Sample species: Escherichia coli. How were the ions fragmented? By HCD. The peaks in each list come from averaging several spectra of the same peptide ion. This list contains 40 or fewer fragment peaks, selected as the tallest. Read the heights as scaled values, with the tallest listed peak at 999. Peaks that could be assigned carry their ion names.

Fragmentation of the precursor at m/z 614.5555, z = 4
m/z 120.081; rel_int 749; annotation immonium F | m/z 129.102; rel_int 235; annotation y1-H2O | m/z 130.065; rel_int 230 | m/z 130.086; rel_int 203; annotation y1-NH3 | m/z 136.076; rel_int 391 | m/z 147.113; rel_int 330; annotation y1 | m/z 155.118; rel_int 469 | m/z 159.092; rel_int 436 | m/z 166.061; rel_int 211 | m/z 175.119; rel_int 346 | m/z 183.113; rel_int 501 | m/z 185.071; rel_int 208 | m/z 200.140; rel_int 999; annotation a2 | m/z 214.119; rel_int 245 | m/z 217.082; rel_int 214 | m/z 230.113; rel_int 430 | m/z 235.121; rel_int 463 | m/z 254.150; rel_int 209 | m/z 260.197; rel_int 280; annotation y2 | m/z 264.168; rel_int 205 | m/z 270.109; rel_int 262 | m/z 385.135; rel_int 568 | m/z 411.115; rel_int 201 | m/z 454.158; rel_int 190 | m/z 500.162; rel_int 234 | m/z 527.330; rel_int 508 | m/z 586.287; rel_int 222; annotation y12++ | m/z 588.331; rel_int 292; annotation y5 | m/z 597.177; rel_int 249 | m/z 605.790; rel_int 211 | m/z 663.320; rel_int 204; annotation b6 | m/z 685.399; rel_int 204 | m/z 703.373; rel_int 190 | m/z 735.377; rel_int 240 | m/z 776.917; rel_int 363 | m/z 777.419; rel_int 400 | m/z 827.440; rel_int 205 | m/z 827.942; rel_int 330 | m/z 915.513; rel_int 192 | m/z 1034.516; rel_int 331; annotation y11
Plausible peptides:
  NLPHNSLN(deam)FVFHGGSGSTAQEIK | 65%
  N(deam)LPHNSLNFVFHGGSGSTAQEIK | 10%
  NLPHN(deam)SLNFVFHGGSGSTAQEIK | 10%
The fragments leave the site open.
Source protein: Fructose-bisphosphate aldolase class 2 (fbaA, P0AB71)
Residues: 254-276
Organism: Escherichia coli